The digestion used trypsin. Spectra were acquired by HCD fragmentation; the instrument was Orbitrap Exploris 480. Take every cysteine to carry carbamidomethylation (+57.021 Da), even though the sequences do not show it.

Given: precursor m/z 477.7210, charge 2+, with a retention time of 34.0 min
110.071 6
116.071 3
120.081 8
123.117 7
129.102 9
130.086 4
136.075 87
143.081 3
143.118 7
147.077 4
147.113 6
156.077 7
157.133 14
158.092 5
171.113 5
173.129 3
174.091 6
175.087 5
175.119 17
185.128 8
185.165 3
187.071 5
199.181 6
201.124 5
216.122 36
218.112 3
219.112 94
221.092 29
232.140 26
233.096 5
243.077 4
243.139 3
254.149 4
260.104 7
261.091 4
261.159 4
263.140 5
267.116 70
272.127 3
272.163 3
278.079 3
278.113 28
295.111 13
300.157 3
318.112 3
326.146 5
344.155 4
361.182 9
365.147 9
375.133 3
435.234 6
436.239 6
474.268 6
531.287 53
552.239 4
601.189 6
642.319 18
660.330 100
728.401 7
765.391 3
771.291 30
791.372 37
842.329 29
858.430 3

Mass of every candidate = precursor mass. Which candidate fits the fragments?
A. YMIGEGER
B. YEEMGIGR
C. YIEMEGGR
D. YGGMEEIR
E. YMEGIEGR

E fits best.

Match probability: 99%
Interpreted peaks:
136.075	immonium Y
143.118	internal GI-CO
158.092	y1-NH3
171.113	internal GI
175.119	y1
187.071	internal EG
232.140	y2
233.096	internal ME-CO
243.077	internal ME-H2O
261.091	internal ME
267.116	a2
295.111	b2
300.157	internal EGI
318.112	internal MEG
344.155	y3-NH3
361.182	y3
474.268	y4
531.287	y5
642.319	y6-H2O
660.330	y6
791.372	y7